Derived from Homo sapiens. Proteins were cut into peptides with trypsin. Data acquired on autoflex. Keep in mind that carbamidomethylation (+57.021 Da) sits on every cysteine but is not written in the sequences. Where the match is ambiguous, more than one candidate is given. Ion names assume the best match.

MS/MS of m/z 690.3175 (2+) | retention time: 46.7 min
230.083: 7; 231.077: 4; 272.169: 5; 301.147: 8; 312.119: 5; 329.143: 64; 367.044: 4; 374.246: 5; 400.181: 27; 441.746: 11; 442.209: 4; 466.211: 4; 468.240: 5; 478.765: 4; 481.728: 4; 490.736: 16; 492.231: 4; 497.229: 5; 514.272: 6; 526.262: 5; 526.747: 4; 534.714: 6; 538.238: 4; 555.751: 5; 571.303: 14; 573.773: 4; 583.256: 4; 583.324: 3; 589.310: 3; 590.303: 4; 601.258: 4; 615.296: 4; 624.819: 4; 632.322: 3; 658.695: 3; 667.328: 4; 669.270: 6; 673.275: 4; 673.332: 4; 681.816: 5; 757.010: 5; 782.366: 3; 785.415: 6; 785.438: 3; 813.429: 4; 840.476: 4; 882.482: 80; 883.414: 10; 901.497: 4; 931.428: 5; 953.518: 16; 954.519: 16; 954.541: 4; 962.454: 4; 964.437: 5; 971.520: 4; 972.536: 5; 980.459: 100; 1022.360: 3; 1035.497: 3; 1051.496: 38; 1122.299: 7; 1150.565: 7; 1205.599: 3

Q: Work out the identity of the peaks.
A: 272.169 [y2 +PR], 538.238 [y4 +S(ph)V], 669.270 [y5 +M], 782.366 [y6 +L], 883.414 [y7 +T], 442.209 [y7^2+], 980.459 [y8 +P], 490.736 [y8^2+], 1051.496 [y9 +A], 526.262 [y9^2+], 1150.565 [y10 +V], 329.143 [b3 +NDV], 400.181 [b4 +A], 497.229 [b5 +P], 571.303 [y5-H3PO4], 785.438 [y7-H3PO4], 882.482 [y8-H3PO4], 962.454 [y8-H2O], 441.746 [y8-H3PO4^2+], 481.728 [y8-H2O^2+], 953.518 [y9-H3PO4], 312.119 [b3-NH3], 301.147 [a3], 681.816 [parent-NH3^2+], 954.519 [y9-H3PO4 M+1]

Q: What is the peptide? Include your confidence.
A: NDVAPTLMS(ph)VPR - 99%